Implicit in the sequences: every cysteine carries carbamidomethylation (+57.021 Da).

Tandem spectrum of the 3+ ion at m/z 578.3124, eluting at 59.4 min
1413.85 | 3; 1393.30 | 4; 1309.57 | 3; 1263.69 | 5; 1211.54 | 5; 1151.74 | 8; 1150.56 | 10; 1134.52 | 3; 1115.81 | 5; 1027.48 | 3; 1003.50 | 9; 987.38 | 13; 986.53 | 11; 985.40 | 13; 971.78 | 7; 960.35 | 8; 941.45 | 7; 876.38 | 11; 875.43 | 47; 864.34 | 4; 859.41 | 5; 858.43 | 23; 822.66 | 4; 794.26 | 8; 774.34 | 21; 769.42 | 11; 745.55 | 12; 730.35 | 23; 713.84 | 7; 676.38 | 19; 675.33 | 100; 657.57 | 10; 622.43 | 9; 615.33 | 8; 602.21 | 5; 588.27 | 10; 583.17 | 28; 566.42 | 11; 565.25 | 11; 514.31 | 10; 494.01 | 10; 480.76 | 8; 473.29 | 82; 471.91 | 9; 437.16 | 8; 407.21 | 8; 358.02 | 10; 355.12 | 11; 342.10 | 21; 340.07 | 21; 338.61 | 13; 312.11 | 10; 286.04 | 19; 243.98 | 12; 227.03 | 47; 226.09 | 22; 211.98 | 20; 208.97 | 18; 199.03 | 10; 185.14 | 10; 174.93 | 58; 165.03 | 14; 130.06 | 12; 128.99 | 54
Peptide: KDPELFQTVSDGLKR
Confidence: confident
Other possibilities: nothing close
Mods: none; Theoretical neutral mass: 1731.9155 Da; Precursor mass error: -0.1 ppm; Share of listed intensity explained: 55%; Bonds covered: 10 of 14; Protein match: EH domain-containing protein 1 (ehd1b, Q66HW2)
Identified fragments: 174.93 -> y1, 473.29 -> y4, 588.27 -> y5, 675.33 -> y6, 774.34 -> y7, 875.43 -> y8, 1003.50 -> y9, 1150.56 -> y10, 1263.69 -> y11, 745.55 -> y13++, 243.98 -> b2, 583.17 -> b5, 730.35 -> b6, 226.09 -> b2-H2O, 227.03 -> b2-NH3, 565.25 -> b5-H2O, 941.45 -> b8-H2O, 858.43 -> b7 or y8-NH3, 676.38 -> y6 iso1, 876.38 -> y8 iso1, 1151.74 -> y10 iso1

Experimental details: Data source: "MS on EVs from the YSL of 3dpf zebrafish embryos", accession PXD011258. The sample was taken from Danio rerio. The proteins had been digested by trypsin. Recorded with HCD fragmentation (instrument: LTQ Orbitrap). Fragments were measured at unit resolution, so match them within 0.5 m/z.